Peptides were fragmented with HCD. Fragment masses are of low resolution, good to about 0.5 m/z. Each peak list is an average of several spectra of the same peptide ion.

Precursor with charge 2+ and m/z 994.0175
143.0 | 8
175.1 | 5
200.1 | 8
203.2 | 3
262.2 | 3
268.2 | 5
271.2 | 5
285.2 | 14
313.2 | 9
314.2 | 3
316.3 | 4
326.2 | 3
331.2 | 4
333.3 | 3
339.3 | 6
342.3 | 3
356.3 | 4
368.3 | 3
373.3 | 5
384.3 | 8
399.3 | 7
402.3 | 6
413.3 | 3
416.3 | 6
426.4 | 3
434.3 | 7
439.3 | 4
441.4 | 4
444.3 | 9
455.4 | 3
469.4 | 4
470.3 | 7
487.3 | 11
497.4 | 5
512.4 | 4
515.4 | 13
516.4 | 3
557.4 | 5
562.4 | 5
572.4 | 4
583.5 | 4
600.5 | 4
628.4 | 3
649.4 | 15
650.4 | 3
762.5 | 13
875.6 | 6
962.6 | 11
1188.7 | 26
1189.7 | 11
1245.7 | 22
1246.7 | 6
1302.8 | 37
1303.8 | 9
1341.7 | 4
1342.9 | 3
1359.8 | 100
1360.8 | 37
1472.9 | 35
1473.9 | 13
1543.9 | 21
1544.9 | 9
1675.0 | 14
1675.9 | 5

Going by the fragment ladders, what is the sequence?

Precursor m/z = 994.0175, charge = 2+, neutral mass = 1986.020 Da.

The y series is read from the C-terminus and starts from water plus a proton (19.018):
y1 175.1: +156.1 = R
y2 262.2: +87.1 = S
y3 333.3: +71.1 = A
y4 434.3: +101.0 = T
y5 562.4: +128.1 = K/Q
y6 649.4: +87.0 = S
y7 762.5: +113.1 = L/I
y8 875.6: +113.1 = L/I
y9 962.6: +87.0 = S
y11 1188.7: +226.1 = a gap consistent with E + P, or L/I + L/I
y12 1245.7: +57.0 = G
y13 1302.8: +57.1 = G
y14 1359.8: +57.0 = G
y15 1472.9: +113.1 = L/I
y16 1543.9: +71.0 = A
y17 1675.0: +131.1 = M
From the last y ion to the intact peptide (MH+): 312.0 = a mass that would fit R + R

The b ladder begins at 1.007 (a proton) and is read from the N-terminus:
b2 143.0: +142.0 = a mass that would fit A + A
b3 200.1: +57.1 = G
b4 313.2: +113.1 = L/I
b5 444.3: +131.1 = M
b6 515.4: +71.1 = A
b7 628.4: +113.0 = L/I

So far the sequence reads <gap 142.0>GLMALGGG<gap 226.1>SLLS(K/Q)TASR, with masses in place of the unread parts. Each L may be isoleucine.

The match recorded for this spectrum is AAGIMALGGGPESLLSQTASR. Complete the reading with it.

142.0 = AA (calculated 142.074)
226.1 = PE (calculated 226.095)
Calculated mass 1986.020 Da; observed 1986.020 Da.

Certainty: 0.99
Fragment ions:
  175.1 y1
  262.2 y2
  333.3 y3
  434.3 y4
  562.4 y5
  649.4 y6
  762.5 y7
  875.6 y8
  962.6 y9
  1188.7 y11
  1245.7 y12
  1302.8 y13
  1359.8 y14
  1472.9 y15
  1543.9 y16
  1675.0 y17
  143.0 b2
  200.1 b3
  313.2 b4
  444.3 b5
  515.4 b6
  628.4 b7
  316.3 y3-17
  1341.7 y14-18
  426.4 b5-18
  497.4 b6-18
  285.2 a4
  487.3 a6
  600.5 a7
  516.4 b6 M+1
  650.4 y6 M+1
  1189.7 y11 M+1
  1246.7 y12 M+1
  1303.8 y13 M+1
  1342.9 y14-18 M+1
  1360.8 y14 M+1
  1473.9 y15 M+1
  1544.9 y16 M+1
  1675.9 y17 M+1